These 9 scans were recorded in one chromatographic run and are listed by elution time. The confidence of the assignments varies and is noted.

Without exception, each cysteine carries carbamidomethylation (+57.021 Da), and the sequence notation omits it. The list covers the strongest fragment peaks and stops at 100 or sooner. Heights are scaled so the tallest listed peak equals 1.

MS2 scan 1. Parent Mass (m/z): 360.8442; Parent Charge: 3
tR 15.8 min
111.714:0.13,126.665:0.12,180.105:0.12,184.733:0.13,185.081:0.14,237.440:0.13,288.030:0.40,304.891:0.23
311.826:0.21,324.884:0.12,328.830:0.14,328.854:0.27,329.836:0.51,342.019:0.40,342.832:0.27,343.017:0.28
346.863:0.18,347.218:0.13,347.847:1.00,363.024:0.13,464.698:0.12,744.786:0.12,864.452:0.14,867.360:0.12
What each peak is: none made
Rank 1: none found

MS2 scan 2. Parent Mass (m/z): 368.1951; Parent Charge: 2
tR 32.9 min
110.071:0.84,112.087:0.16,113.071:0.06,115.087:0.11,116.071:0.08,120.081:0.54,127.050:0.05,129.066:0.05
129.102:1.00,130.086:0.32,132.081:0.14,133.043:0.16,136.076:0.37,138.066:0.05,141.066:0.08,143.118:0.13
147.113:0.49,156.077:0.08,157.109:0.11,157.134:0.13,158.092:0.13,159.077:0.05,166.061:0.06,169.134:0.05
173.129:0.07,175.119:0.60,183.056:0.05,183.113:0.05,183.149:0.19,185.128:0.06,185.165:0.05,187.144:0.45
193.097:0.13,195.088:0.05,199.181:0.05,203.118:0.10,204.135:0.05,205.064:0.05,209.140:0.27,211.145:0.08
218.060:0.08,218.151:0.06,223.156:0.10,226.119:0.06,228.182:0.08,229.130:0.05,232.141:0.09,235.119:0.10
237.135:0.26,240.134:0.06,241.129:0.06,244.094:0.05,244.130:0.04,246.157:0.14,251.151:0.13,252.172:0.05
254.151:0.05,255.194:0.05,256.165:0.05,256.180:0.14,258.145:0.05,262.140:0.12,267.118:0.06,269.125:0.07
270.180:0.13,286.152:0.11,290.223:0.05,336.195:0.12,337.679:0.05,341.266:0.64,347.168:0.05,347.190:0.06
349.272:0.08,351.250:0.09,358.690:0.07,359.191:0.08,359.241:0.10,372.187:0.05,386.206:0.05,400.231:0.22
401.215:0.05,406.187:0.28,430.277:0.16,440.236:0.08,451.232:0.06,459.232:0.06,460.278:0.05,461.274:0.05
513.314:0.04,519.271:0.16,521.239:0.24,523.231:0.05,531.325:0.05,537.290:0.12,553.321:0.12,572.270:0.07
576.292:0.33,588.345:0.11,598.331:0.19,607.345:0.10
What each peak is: 175.119 [y1], 246.157 [y2], 359.241 [y3], 430.277 [y4], 531.325 [y5], 588.345 [y6], 205.064 [b2], 157.109 [y1-H2O], 158.092 [y1-NH3], 229.130 [y2-NH3], 513.314 [y5-H2O], 141.066 [b2-CH4SO], 336.195 [parent-CH4SO 2+], 359.191 [parent-H2O 2+], 112.087 [immonium R-NH3]
Rank 1: M(ox)GTALAR
Certainty: strong, 90%

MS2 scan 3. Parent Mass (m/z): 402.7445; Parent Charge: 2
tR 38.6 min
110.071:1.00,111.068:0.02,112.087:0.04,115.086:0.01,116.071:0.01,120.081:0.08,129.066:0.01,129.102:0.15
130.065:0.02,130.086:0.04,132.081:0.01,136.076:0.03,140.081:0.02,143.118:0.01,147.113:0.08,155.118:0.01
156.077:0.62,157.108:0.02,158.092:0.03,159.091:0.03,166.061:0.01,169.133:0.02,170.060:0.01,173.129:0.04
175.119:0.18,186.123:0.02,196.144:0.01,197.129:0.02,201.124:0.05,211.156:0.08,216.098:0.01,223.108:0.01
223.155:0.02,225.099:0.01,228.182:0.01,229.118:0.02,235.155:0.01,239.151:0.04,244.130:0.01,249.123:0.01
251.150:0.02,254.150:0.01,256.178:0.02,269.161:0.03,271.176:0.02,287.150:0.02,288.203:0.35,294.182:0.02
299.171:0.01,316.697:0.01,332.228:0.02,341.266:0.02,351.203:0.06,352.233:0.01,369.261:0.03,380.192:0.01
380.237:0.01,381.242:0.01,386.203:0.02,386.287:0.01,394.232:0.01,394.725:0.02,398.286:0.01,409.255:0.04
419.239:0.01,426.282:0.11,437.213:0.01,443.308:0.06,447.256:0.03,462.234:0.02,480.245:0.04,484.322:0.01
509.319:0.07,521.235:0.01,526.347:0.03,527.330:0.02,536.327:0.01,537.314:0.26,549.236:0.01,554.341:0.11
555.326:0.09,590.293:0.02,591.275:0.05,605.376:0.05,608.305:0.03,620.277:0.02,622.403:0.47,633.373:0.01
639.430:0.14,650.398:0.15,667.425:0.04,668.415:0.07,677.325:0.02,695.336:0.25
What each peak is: none made
Rank 1: none found

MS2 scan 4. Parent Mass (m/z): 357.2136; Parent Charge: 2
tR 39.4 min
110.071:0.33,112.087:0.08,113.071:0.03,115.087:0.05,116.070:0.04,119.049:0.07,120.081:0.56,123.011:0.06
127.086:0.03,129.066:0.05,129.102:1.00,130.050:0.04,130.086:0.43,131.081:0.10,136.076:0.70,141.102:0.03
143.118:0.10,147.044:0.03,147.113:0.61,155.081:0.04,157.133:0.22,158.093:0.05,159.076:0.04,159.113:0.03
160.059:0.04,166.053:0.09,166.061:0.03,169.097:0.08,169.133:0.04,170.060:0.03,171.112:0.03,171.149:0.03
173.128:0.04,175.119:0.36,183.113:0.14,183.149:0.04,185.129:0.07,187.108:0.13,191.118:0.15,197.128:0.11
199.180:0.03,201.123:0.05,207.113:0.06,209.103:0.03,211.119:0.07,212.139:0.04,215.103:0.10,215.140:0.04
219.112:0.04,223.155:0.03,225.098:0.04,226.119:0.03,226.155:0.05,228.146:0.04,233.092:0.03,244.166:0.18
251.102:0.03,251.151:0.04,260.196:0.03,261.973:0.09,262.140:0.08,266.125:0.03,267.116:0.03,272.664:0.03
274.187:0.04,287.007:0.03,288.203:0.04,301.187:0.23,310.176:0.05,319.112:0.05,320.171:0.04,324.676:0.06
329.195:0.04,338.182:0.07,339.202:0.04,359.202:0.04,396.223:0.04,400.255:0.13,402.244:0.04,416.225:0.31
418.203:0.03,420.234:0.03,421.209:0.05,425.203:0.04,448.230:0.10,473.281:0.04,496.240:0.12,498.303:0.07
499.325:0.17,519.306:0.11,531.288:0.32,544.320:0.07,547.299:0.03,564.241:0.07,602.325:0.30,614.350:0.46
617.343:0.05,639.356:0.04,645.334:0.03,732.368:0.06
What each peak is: 147.113 [y1], 244.166 [y2], 301.187 [y3], 400.255 [y4], 499.325 [y5], 614.350 [y6], 215.103 [b2], 129.102 [y1-H2O], 130.086 [y1-NH3], 226.155 [y2-H2O], 187.108 [a2]
Rank 1: VDVVGPK
Certainty: strong, 95%

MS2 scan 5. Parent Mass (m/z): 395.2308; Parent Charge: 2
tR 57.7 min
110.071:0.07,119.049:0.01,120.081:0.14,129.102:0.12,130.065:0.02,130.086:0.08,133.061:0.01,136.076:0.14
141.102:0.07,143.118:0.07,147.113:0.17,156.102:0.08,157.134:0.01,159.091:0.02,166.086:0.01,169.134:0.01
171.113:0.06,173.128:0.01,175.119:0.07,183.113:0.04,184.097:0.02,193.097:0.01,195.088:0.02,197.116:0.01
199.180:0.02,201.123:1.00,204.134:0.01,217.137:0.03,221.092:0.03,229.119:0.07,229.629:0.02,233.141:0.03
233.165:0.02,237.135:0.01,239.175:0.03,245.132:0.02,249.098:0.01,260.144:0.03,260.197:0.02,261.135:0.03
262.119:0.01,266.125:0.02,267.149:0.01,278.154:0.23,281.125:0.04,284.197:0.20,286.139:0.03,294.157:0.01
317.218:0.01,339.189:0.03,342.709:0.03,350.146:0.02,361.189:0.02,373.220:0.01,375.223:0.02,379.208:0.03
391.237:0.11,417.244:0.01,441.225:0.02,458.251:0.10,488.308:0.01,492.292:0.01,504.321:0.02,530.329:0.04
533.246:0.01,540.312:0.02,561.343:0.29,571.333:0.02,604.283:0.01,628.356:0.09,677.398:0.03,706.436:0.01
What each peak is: 147.113 [y1], 278.154 [y2], 391.237 [y3], 504.321 [y4], 561.343 [y5], 229.119 [b2], 286.139 [b3], 129.102 [y1-H2O], 130.086 [y1-NH3], 260.144 [y2-H2O], 201.123 [a2], 143.118 [int IG-CO], 171.113 [int IG], 217.137 [int IM-CO], 245.132 [int IM], 284.197 [int IGI]
Rank 1: DIGIIMK
Certainty: moderate, 65%

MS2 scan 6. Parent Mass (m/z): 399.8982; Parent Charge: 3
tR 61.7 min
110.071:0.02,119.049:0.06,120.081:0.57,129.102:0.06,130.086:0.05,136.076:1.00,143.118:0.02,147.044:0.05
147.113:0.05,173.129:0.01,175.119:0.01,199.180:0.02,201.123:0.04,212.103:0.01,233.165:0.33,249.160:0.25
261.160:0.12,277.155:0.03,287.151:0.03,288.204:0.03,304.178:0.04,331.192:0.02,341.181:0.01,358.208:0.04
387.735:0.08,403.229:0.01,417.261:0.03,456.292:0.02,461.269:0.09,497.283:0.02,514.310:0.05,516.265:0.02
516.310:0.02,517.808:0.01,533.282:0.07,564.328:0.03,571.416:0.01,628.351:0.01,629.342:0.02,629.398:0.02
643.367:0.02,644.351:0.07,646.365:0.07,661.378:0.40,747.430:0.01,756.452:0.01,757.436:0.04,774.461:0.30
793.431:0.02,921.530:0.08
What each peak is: 147.113 [y1], 646.365 [y5], 774.461 [y6], 387.735 [y6 2+], 921.530 [y7], 461.269 [y7 2+], 277.155 [b2], 129.102 [y1-H2O], 130.086 [y1-NH3], 629.342 [y5-NH3], 757.436 [y6-NH3], 249.160 [a2], 120.081 [immonium F], 136.076 [immonium Y]
Rank 1: LYFKRVPM(ox)K
Certainty: weak, 55%

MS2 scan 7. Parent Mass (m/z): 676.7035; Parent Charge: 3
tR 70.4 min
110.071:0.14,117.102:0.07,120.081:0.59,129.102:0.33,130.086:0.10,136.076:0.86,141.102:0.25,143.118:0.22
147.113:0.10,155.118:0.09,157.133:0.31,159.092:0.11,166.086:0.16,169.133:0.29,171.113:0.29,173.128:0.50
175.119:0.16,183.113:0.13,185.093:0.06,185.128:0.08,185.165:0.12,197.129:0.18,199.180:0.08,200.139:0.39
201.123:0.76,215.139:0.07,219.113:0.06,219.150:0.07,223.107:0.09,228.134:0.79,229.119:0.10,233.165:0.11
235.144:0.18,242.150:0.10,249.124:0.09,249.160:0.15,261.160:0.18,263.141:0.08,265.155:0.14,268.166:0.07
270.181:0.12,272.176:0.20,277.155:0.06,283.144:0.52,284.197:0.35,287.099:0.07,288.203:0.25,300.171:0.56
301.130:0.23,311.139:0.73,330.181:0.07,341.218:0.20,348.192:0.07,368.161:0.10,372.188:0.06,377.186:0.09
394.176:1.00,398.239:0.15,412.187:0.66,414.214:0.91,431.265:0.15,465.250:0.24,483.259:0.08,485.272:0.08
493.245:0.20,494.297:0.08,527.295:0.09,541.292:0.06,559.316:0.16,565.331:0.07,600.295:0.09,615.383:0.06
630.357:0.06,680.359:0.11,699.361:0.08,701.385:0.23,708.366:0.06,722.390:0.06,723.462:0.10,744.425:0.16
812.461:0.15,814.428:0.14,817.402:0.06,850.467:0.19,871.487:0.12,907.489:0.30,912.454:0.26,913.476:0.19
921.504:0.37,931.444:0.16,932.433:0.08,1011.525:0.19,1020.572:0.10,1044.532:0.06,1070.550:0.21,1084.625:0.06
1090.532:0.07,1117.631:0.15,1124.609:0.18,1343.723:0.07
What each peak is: 147.113 [y1], 701.385 [y6], 871.487 [y8], 541.292 [b5], 817.402 [b7], 931.444 [b8], 1044.532 [b9], 129.102 [y1-H2O], 130.086 [y1-NH3], 120.081 [immonium F]
Rank 1: RMPGVFENILGIPSEQLK
Certainty: weak, 55%

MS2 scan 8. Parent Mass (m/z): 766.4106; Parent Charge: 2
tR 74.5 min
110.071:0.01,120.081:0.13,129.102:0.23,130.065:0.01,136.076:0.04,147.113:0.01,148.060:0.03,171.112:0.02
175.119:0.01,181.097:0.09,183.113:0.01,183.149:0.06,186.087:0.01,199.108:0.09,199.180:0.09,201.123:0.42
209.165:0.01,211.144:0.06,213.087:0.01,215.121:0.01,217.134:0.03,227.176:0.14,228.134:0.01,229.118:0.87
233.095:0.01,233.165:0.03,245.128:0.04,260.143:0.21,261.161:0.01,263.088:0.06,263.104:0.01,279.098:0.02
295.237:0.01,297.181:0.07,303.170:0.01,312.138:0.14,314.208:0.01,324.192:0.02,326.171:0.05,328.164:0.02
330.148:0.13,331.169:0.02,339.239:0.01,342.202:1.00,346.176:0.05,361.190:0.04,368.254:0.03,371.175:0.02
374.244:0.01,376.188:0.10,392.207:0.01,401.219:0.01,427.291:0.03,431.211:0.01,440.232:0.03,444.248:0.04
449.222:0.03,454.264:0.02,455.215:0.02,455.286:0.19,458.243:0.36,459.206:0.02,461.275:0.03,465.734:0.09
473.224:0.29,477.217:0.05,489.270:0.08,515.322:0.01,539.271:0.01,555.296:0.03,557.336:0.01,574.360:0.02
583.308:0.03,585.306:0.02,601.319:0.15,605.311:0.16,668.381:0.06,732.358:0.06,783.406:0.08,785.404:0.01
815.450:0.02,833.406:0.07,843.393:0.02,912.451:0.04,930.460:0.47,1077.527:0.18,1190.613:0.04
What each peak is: 148.060 [y1], 263.088 [y2], 473.224 [y4], 601.319 [y5], 732.358 [y6], 833.406 [y7], 930.460 [y8], 465.734 [y8 2+], 1077.527 [y9], 539.271 [y9 2+], 1190.613 [y10], 229.118 [b2], 342.202 [b3], 455.286 [b4], 455.215 [y4-H2O], 583.308 [y5-H2O], 912.451 [y8-H2O], 324.192 [b3-H2O], 201.123 [a2], 314.208 [a3], 427.291 [a4], 171.112 [int PT-CO], 181.097 [int PT-H2O], 183.149 [int PL-CO], 199.108 [int PT], 199.180 [int IL-CO], 211.144 [int PL], 217.134 [int FP-CO], 227.176 [int IL], 233.095 [int TM], 233.165 [int LF-CO], 245.128 [int FP], 260.143 [int MK], 261.161 [int LF], 312.138 [int PTM-H2O], 326.171 [int PLD], 328.164 [int FPT-H2O], 330.148 [int PTM], 339.239 [int KPL], 346.176 [int FPT], 361.190 [int TMK], 374.244 [int LLF], 454.264 [int KPLD], 458.243 [int PTMK], 477.217 [int FPTM], 555.296 [int PTMKP], 668.381 [int PTMKPL], 120.081 [immonium F]
Rank 1: DILLFPTMKPLDE
Certainty: very strong, 98%

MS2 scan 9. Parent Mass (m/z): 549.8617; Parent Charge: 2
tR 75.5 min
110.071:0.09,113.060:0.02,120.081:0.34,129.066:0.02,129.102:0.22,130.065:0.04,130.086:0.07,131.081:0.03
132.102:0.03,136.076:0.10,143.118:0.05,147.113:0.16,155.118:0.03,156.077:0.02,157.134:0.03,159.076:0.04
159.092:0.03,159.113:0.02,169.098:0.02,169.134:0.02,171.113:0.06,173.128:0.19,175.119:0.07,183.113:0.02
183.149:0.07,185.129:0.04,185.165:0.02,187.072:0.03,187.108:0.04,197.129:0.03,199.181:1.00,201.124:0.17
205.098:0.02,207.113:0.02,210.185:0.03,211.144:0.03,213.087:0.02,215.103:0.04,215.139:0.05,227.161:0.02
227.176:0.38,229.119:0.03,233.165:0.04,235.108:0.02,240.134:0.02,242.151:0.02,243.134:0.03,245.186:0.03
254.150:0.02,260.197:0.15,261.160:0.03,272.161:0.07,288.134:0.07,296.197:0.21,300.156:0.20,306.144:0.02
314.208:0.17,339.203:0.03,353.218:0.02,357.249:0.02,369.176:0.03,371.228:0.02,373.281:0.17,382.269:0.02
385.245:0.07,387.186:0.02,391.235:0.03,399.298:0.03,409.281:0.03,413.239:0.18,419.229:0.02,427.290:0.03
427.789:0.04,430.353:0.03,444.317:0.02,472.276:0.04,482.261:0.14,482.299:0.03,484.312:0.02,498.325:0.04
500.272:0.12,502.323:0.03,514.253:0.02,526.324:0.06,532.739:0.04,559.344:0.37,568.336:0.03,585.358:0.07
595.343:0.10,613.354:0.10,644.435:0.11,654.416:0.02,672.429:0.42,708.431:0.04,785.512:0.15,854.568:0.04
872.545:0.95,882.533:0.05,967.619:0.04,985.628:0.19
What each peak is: 147.113 [y1], 260.197 [y2], 373.281 [y3], 502.323 [y4], 559.344 [y5], 672.429 [y6], 785.512 [y7], 872.545 [y8], 985.628 [y9], 227.176 [b2], 314.208 [b3], 427.290 [b4], 129.102 [y1-H2O], 130.086 [y1-NH3], 484.312 [y4-H2O], 654.416 [y6-H2O], 967.619 [y9-H2O], 296.197 [b3-H2O], 409.281 [b4-H2O], 708.431 [b7-H2O], 199.181 [a2], 399.298 [a4], 143.118 [int LG-CO], 159.076 [int GE-CO], 171.113 [int LG], 173.128 [int LS-CO], 183.113 [int LS-H2O], 187.072 [int GE], 201.124 [int LS], 215.139 [int EL-CO], 243.134 [int EL], 300.156 [int LGE], 371.228 [int SILG], 413.239 [int ILGE]
Rank 1: ILSILGELLK
Certainty: very strong, 99%

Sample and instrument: Cleavage enzyme: trypsin. Instrument: Orbitrap Exploris 480, HCD.